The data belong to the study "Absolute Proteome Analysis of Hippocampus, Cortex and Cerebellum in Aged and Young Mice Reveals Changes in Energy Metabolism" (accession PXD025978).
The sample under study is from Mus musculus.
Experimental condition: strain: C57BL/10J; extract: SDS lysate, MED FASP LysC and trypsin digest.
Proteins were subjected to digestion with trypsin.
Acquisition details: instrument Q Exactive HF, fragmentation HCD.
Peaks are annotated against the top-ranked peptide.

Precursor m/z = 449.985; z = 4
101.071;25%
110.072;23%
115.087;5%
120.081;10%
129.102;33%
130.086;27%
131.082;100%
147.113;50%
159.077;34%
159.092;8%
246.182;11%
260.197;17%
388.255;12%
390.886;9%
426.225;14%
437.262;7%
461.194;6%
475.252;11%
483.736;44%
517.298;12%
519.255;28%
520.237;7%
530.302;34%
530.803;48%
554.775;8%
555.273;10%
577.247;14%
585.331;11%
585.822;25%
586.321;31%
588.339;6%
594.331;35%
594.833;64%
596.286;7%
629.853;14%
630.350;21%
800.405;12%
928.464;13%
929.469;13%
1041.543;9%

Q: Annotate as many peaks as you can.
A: {"147.11": "y1 +K", "246.18": "y2 +V", "475.25": "y4 +ND", "588.34": "y5 +L", "585.33": "b5", "426.23": "b7^2 +HE", "483.74": "b8^2 +D", "519.26": "b9^2 +A", "554.78": "b10^2 +A", "129.10": "y1-H2O", "130.09": "y1-NH3", "596.29": "b11-H2O^2", "110.07": "immonium H", "555.27": "b10^2 iso1"}

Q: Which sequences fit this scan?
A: RDLLSHEDAATLNDVK
Certainty: 99%
Next best: none